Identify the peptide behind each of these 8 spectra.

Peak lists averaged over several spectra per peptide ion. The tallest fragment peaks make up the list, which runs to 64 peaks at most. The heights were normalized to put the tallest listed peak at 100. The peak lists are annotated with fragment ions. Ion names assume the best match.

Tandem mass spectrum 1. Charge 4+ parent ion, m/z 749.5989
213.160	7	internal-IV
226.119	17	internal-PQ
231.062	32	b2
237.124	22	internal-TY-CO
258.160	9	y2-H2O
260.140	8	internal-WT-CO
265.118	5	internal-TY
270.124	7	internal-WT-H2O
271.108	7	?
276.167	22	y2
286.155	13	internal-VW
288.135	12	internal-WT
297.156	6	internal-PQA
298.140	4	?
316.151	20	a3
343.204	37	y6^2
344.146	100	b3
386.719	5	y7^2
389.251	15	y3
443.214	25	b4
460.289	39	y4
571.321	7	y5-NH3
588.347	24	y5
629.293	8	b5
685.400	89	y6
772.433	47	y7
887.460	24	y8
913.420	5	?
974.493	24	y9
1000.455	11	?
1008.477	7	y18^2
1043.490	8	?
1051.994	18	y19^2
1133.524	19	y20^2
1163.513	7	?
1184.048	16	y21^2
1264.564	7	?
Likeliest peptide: DDIVWTYSGVRPLC(cam)DDESDSPQAITR
Probability: 99%
Elemental formula: C127H195N35O47S; Calculated monoisotopic mass: 2994.3665 Da; Source protein: Aerobic glycerol-3-phosphate dehydrogenase (glpD, P13035)

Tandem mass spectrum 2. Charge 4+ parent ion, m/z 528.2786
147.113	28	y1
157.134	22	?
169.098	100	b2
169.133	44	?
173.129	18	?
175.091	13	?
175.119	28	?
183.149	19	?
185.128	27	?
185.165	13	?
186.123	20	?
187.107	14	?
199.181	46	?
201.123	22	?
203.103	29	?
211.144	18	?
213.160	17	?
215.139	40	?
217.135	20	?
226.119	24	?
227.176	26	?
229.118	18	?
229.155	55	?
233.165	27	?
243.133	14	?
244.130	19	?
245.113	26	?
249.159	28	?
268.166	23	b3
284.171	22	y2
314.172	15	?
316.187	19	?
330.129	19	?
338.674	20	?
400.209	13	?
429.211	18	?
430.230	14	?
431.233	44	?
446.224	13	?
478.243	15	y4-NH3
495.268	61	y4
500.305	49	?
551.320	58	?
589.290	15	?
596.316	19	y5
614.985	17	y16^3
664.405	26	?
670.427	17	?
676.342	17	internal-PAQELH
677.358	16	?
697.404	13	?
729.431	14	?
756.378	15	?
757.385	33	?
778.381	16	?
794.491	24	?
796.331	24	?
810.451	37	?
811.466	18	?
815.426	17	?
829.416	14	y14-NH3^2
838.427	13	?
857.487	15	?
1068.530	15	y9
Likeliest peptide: APVPAQELHVETELTPNHK
Probability: 90%
Elemental formula: C93H148N26O30; Calculated monoisotopic mass: 2109.0855 Da

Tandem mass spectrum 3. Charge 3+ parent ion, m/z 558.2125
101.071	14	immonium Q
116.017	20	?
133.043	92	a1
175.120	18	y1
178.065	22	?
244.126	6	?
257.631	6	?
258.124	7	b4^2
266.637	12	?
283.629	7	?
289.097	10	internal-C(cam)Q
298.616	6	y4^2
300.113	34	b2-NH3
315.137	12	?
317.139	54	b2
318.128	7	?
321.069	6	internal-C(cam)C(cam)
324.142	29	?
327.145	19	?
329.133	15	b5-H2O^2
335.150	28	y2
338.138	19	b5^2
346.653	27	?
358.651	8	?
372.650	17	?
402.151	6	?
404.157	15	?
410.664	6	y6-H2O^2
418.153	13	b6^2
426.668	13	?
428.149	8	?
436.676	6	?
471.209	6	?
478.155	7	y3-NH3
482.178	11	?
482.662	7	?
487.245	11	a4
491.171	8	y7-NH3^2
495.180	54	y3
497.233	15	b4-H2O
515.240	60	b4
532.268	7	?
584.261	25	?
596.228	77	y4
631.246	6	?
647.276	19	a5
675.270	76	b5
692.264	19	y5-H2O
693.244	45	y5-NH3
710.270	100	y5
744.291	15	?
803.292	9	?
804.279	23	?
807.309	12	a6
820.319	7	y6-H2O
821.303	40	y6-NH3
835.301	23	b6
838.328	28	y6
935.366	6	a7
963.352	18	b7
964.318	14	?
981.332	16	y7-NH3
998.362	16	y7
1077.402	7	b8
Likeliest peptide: C(cam)RPTC(cam)C(cam)QNTC(cam)C(cam)R
Probability: 99%
Elemental formula: C59H101N25O22S5; Calculated monoisotopic mass: 1671.6157 Da

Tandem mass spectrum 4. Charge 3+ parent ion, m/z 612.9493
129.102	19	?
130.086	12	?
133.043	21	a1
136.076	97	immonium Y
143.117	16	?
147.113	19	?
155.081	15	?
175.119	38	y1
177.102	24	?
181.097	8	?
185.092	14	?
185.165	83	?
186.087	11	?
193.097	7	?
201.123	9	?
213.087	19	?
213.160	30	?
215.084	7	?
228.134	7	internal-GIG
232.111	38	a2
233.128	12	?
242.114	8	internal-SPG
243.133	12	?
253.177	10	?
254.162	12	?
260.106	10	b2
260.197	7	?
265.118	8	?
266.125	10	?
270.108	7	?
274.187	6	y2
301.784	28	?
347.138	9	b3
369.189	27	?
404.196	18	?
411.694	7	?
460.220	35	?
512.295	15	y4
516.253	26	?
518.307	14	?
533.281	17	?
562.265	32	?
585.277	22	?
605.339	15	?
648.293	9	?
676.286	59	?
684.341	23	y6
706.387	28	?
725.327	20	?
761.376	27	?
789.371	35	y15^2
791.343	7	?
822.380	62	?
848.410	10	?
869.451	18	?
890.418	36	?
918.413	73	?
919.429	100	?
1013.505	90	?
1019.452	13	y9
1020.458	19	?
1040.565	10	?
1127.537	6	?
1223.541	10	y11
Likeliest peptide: C(cam)VSPGIGFGDYGDTHVR
Probability: 99%
Elemental formula: C79H117N23O26S; Calculated monoisotopic mass: 1835.8261 Da; Source protein: Glutamate-pyruvate aminotransferase AlaC (alaC, P77434)

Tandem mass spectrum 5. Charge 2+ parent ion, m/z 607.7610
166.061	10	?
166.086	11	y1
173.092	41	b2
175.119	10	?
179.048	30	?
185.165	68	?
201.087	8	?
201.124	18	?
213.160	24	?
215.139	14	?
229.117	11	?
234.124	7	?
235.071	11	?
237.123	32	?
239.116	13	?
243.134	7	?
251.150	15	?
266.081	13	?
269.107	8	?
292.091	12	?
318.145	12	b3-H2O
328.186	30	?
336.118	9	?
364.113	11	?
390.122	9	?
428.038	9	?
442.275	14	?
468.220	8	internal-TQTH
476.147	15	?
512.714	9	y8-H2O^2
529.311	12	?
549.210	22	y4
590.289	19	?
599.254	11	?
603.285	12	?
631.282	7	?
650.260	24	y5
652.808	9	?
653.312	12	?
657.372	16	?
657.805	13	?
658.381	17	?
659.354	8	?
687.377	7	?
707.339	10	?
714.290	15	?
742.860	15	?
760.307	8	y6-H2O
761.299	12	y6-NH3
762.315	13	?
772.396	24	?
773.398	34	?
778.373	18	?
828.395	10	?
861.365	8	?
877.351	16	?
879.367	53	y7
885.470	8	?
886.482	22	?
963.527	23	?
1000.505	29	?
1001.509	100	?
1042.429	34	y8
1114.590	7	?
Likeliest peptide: ATYTQTHMDF
Probability: 99%
Elemental formula: C53H75N13O18S; Calculated monoisotopic mass: 1213.5074 Da; Source protein: Tryptophanase (tnaA, P0A853)

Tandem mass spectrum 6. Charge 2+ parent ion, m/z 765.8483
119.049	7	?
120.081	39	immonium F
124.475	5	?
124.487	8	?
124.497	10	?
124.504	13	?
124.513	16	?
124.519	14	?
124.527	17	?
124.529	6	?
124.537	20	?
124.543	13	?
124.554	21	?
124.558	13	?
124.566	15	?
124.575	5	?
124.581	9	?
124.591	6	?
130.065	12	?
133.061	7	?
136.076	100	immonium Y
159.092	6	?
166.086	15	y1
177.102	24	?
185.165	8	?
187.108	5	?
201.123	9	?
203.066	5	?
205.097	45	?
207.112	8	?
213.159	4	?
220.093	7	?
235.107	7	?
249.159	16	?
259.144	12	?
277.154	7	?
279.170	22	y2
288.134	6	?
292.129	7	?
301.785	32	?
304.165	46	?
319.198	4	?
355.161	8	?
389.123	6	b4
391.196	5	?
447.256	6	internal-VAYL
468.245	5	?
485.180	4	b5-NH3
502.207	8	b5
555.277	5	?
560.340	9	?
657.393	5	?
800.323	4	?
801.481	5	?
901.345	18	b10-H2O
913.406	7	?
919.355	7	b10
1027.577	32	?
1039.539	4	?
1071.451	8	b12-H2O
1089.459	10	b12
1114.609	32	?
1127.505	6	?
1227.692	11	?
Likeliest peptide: C(cam)GGNLGTDGSVAYLF
Probability: 90%
Elemental formula: C66H99N17O23S; Calculated monoisotopic mass: 1529.6820 Da; Source protein: Probable transcriptional regulatory protein YebC (yebC, P0A8A0)

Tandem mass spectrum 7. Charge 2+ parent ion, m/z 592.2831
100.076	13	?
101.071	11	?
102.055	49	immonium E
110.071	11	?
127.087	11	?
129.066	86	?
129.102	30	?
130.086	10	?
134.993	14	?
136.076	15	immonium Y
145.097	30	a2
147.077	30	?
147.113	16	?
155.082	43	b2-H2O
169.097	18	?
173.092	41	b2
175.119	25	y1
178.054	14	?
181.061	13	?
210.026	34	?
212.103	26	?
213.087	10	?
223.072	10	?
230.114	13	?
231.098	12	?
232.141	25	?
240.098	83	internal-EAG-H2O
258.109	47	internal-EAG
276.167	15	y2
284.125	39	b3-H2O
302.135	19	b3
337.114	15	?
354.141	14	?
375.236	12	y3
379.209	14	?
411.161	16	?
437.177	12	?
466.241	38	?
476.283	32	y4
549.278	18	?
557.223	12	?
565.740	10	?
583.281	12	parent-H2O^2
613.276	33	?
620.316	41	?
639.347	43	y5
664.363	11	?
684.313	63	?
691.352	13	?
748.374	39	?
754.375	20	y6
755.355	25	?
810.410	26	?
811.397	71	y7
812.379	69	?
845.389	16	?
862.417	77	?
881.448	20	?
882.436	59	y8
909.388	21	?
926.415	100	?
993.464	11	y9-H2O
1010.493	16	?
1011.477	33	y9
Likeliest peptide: ATEAGN(deam)YTVTR
Probability: 99%
Elemental formula: C49H78N14O20; Calculated monoisotopic mass: 1182.5517 Da

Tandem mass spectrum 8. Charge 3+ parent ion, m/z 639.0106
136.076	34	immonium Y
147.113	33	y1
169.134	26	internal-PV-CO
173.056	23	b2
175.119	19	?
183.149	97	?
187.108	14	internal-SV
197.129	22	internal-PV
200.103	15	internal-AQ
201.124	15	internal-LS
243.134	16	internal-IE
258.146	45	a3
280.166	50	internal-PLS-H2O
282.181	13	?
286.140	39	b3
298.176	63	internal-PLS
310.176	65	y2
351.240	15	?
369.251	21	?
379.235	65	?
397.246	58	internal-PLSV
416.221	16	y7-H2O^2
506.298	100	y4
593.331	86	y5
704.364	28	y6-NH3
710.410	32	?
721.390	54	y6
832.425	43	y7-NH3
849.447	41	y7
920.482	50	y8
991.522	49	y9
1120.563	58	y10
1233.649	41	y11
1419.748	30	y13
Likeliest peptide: DGIPLSVIEAAQQSPVYK
Probability: 99%
Elemental formula: C86H139N21O28; Calculated monoisotopic mass: 1914.0098 Da; Source protein: Respiratory nitrate reductase 1 beta chain (narH, P11349)

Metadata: The sample analysed here came from Escherichia coli. Fragmentation used: HCD.